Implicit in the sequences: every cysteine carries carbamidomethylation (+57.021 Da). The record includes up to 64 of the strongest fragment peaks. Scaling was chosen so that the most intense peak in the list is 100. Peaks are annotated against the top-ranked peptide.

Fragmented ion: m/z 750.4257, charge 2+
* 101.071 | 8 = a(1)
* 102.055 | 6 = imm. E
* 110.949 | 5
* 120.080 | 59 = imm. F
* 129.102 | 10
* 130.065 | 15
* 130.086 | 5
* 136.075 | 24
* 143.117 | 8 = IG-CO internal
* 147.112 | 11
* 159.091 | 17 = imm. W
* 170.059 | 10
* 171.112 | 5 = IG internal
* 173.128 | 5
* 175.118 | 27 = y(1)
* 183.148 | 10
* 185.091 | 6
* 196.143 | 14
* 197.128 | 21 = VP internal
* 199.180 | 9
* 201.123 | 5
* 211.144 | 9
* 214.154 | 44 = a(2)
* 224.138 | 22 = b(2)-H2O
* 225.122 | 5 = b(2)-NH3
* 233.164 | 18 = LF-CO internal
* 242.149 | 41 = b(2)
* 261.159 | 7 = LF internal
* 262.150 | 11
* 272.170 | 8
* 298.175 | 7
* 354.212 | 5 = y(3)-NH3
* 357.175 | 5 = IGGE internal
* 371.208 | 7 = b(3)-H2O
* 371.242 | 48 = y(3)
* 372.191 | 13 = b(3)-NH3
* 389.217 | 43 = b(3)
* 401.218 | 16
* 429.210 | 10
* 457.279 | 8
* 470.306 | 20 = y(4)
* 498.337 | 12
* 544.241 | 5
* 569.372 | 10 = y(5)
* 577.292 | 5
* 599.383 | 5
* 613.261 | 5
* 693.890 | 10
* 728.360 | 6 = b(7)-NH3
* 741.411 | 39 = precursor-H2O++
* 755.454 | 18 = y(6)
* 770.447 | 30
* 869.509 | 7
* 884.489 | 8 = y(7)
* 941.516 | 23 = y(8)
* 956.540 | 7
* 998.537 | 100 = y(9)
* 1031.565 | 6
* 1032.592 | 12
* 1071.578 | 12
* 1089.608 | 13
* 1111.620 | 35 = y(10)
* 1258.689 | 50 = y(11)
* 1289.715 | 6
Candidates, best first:
1) QLFIGGEWVVPVR (prob. 99%)
Modifications: none
Chemical formula: C72H110N18O17
Calculated mass: 1498.8296 Da
Share of listed intensity explained: 68%
Bonds covered: 10 of 12
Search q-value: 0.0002
Measured neutral mass: 1498.837 Da
Residues whose order the peaks leave open: Q1-L2, P11-V12

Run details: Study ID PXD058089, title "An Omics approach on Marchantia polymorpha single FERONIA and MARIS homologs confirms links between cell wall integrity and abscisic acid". Origin (species): Marchantia polymorpha. Experimental condition: run type: fraction series; material: thallus with rhizoids; pooled conditions: Tak-1, Tak-2, Mpfer-1, Mpmri-1; extract: strong cation exchange fractionation; fraction: SCX fraction 8. Cleavage enzyme: trypsin. Spectra were recorded on Q Exactive Plus using HCD fragmentation.